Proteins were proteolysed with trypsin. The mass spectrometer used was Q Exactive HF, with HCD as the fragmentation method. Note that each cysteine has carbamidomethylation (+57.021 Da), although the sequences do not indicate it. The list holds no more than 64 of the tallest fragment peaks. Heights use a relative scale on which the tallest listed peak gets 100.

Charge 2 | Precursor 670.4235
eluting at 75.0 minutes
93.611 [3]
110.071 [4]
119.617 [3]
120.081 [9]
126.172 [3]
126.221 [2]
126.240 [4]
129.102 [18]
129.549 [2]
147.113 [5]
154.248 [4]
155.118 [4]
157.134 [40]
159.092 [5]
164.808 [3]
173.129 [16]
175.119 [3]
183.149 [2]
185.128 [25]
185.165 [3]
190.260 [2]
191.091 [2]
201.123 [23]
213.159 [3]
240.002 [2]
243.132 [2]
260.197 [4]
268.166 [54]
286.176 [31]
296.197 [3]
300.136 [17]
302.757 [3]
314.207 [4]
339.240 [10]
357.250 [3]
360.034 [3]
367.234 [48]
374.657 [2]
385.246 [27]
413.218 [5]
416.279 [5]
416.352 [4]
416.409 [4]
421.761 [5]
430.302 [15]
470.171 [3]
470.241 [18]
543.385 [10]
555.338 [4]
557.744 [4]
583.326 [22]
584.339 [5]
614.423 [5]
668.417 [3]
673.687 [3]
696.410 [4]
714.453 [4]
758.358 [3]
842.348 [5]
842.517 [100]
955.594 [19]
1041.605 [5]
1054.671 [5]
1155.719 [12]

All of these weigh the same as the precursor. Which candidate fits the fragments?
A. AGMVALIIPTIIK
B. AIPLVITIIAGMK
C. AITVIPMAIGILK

The peptide is AITVIPMAIGILK (C). Matched b and y fragment ions: 2 for A, 3 for B and 13 for C.

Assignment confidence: 99%
Marked peaks:
* 129.102 = y1-H2O+
* 147.113 = y1+
* 157.134 = a2+
* 173.129 = internal-TV-CO
* 185.128 = b2+
* 185.165 = internal-VI-CO
* 201.123 = internal-TV
* 213.159 = internal-VI
* 260.197 = y2+
* 268.166 = b3-H2O+
* 286.176 = b3+
* 296.197 = internal-ITV-H2O
* 300.136 = internal-PMA
* 314.207 = internal-ITV
* 357.250 = a4+
* 367.234 = b4-H2O+
* 385.246 = b4+
* 413.218 = internal-IPMA
* 421.761 = y8++
* 430.302 = y4+
* 470.241 = internal-PMAIG
* 543.385 = y5+
* 583.326 = internal-PMAIGI
* 614.423 = y6+
* 842.517 = y8+
* 955.594 = y9+
* 1054.671 = y10+
* 1155.719 = y11+